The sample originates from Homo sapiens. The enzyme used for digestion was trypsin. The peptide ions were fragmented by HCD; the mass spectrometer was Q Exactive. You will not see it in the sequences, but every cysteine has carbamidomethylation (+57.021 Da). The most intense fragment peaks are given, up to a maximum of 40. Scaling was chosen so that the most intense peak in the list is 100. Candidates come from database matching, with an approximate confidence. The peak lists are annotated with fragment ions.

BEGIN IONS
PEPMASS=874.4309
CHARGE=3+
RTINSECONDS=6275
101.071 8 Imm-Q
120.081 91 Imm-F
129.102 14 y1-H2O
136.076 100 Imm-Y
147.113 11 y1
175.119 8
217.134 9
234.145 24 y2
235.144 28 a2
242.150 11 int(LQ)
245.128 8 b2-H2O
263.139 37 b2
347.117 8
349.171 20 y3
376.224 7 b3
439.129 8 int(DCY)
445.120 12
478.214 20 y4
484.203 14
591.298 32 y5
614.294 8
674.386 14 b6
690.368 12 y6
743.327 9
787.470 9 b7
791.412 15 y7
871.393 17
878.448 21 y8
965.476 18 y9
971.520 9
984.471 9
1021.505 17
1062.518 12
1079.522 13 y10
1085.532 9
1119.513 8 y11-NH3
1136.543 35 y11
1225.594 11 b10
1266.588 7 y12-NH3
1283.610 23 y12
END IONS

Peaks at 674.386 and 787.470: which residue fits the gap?
The residue matching the gap of 113.084 is leucine or isoleucine (L/I), residue mass 113.084.

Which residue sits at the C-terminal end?
The residue is lysine (K).

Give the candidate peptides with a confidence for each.
VYLQGLIDCYLFGNSSTVLEDSK [near certain]